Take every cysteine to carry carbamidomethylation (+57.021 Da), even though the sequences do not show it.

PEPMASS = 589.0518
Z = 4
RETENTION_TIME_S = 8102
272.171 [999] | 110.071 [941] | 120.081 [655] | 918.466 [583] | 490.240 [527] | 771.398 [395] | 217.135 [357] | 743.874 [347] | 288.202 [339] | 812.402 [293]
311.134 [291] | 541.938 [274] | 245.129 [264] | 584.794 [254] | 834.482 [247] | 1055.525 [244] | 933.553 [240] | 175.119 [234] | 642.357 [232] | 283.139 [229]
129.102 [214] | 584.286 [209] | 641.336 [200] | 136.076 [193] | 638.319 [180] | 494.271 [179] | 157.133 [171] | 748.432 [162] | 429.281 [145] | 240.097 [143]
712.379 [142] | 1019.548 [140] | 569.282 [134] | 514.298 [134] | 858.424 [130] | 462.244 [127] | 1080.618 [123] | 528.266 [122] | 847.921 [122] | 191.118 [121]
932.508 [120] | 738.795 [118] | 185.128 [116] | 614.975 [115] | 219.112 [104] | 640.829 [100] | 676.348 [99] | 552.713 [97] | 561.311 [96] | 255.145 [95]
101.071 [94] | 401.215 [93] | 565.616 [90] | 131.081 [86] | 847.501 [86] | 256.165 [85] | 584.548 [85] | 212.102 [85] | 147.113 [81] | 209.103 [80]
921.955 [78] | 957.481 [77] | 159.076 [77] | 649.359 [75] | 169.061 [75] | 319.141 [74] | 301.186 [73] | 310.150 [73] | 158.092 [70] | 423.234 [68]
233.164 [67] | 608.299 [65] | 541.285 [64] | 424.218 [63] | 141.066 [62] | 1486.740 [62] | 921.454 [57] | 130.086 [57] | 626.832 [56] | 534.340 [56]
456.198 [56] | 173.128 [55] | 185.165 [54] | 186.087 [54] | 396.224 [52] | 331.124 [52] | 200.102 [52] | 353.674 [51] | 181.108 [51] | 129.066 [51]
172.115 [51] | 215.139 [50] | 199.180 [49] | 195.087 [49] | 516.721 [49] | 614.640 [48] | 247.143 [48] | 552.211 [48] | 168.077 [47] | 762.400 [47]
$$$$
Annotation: 101.07 is a1; 110.07 is Imm-H; 120.08 is Imm-F; 129.07 is int(GA); 157.13 is int(AL-CO); 158.09 is a2; 168.08 is b2-H2O; 169.06 is b2-NH3; 175.12 is y1; 181.11 is int(AH-CO); 185.13 is int(AL); 186.09 is b2; 191.12 is int(AF-CO); 195.09 is int(HG); 200.10 is int(GAA); 209.10 is int(AH); 219.11 is int(AF); 240.10 is b3-NH3; 255.15 is y2-NH3; 256.17 is int(AAL); 272.17 is y2; 310.15 is b4-H2O; 311.13 is b4-NH3; 319.14 is int(GFN); 401.22 is y3; 423.23 is b5-H2O; 424.22 is b5-NH3; 456.20 is int(HGFN); 494.27 is b6-H2O; 514.30 is y4; 528.27 is y8++; 541.94 is y13+++; 565.62 is y14+++; 584.29 is b12-H2O++; 584.55 is p-H2O++++; 584.79 is p-NH3++++; 614.64 is y15+++; 638.32 is y16+++; 640.83 is b13-H2O++; 641.34 is b7-H2O; 642.36 is y5; 712.38 is b8-H2O; 743.87 is y12++; 771.40 is y6; 812.40 is y13++; 847.92 is y14++; 918.47 is y7; 921.45 is y15++; 921.96 is y15++ isotope; 1055.53 is y8; 1486.74 is y12
Peptide call: QGAALAFAHGFNIHFEQIT(+27.99)PR 0.90
Theoretical neutral mass: 2352.1763 Da | Precursor mass error: +0.7 ppm | Cleavages seen: 14 of 20 | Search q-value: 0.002 | Precursor neutral mass: 2352.178 Da | Order not fixed by the main ion series: Q1-G2, A3-L5, G10-I13

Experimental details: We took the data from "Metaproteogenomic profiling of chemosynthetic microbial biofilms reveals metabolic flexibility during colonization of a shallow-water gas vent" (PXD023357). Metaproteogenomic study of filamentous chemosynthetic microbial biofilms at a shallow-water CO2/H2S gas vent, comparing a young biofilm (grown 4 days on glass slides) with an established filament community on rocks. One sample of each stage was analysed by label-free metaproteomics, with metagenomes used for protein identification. Experimental condition: organism: microbial mat metagenome (Epsilon- and Gammaproteobacteria); material: filamentous microbial biofilm; setting: shallow-water marine gas vent, about 3 m depth; extract: total protein, Laemmli buffer and urea, in-gel trypsin digest; method: label-free nanoLC-MS/MS, C18, Q Exactive HF, data-dependent acquisition. enzyme=trypsin.